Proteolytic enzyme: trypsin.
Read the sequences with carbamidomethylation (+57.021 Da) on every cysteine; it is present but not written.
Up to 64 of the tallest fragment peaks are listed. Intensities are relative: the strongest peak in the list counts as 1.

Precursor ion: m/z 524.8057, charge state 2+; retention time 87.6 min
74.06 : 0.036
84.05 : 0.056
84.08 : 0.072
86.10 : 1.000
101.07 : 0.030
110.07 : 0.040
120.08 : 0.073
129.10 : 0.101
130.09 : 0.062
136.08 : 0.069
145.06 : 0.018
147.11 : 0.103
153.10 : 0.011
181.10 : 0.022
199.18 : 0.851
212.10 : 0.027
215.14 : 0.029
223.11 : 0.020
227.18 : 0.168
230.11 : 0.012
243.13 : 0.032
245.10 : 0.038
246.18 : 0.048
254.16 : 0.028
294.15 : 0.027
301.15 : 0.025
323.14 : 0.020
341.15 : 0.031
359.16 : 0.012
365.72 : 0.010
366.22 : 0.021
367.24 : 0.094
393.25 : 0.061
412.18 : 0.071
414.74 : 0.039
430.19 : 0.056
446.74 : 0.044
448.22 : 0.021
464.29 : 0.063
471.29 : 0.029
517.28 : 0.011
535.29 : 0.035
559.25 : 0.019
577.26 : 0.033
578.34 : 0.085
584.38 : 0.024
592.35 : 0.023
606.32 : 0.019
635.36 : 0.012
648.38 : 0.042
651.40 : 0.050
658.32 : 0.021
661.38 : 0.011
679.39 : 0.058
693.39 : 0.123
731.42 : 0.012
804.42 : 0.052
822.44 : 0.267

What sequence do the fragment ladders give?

The 2+ precursor at m/z 524.8057 corresponds to a neutral mass of 1047.597 Da.

The y series goes from the C-terminus, and its starting value is water plus a proton (19.018):
y1 147.11: +128.09 = K
y2 246.18: +99.07 = V
y3 393.25: +147.07 = F
y4 464.29: +71.04 = A
y5 592.35: +128.06 = Q
y6 693.39: +101.04 = T
y7 822.44: +129.05 = E
Interval from the last y ion to the full peptide (MH+): 226.16 = a gap consistent with L/I + L/I

From these steps alone: [226.16]ETQAFVK.

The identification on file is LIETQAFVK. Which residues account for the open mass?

LI accounts for the 226.16 gap (calc. 226.168).
Calculated mass 1047.596 Da; observed 1047.597 Da.

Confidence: almost certain, 99%
Annotation: Imm-T 74.06, Imm-E-H2O 84.05, Imm-K-NH3 84.08, Imm-L/I 86.10, Imm-Q 101.07, Imm-F 120.08, y1-H2O 129.10, y1-NH3 130.09, y1 147.11, a2 199.18, int TQ-H2O 212.10, int IE-CO 215.14, b2 227.18, int TQ 230.11, int IE 243.13, y2 246.18, int TQA 301.15, int ETQ-H2O 341.15, int ETQ 359.16, y3 393.25, int ETQA 430.19, int TQAF 448.22, y4 464.29, y5 592.35, y6 693.39, y7-H2O 804.42, y7 822.44